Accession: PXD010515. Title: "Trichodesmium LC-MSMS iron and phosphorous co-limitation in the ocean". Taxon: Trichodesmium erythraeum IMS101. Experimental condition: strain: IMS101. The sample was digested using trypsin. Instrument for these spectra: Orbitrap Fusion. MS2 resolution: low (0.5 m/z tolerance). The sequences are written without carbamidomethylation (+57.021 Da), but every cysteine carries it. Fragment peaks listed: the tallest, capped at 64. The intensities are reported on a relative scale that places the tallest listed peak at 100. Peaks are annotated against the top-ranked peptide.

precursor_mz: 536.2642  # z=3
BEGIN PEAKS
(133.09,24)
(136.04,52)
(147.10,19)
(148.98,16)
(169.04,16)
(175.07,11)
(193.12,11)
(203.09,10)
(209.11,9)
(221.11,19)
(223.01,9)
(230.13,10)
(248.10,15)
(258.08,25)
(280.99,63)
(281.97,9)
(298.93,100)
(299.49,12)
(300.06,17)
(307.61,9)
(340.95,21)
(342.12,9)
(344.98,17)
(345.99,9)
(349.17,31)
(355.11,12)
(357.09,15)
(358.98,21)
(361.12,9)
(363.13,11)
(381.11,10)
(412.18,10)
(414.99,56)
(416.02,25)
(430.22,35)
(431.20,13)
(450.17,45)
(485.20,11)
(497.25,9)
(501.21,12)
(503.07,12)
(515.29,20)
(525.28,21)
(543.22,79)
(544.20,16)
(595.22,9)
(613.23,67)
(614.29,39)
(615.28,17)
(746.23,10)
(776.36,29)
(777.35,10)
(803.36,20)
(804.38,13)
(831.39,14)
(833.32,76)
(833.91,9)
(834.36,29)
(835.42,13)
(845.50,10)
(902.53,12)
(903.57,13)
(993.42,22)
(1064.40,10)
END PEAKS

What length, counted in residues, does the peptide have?
The peptide has 14 residues.

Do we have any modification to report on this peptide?
None to report.

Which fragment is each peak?
136.04 = Y immonium, 147.10 = y_1+, 175.07 = y_3++, 230.13 = a_2+ or y_2-H2O+, 248.10 = y_2+, 258.08 = b_2+, 307.61 = b_6++ or y_5++, 349.17 = y_3+, 412.18 = b_4-H2O+, 430.22 = b_4+, 431.20 = b_4+ iso1, 450.17 = y_4+, 497.25 = y_8++, 515.29 = a_5+, 525.28 = b_5-H2O+, 543.22 = b_5+, 544.20 = b_5+ iso1, 595.22 = y_5-H2O+, 613.23 = y_5+, 776.36 = y_6+, 777.35 = y_6+ iso1, 831.39 = b_8+, 833.32 = y_7+, 993.42 = y_8+, 1064.40 = y_9+

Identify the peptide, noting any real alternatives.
{"KETAIACGYYTTTK": "secure"}

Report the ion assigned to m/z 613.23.
m/z 613.23 is due to y_5+, that is, the last 5 residues (YTTTK), charge 1+.

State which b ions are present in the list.
b2, b4, b5 and b8.